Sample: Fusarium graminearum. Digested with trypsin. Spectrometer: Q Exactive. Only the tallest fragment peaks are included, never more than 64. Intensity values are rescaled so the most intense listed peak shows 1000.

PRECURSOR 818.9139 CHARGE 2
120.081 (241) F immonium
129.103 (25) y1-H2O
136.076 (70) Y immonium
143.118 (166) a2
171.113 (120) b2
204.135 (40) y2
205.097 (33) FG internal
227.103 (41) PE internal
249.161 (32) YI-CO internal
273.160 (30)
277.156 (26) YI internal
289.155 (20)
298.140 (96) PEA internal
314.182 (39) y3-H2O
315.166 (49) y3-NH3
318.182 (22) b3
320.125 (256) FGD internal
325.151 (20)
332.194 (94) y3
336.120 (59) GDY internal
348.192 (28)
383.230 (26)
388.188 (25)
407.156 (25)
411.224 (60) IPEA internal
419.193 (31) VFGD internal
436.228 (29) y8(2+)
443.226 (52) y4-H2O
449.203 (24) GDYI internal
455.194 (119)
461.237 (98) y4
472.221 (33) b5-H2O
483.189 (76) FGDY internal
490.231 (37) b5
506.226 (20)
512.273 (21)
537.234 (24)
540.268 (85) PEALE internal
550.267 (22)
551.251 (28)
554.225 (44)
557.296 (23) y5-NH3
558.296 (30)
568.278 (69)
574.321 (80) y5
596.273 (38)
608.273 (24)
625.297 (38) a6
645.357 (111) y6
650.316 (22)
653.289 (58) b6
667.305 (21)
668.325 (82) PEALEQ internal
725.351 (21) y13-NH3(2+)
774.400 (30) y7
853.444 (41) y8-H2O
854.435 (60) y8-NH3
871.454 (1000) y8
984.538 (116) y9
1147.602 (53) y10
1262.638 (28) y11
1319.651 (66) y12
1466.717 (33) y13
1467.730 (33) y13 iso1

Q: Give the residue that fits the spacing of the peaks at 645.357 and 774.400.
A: The separation is 129.043, consistent with glutamate (E) at residue mass 129.043.

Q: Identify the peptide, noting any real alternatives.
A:
1. AVFGDYIPEALEQGK | 0.99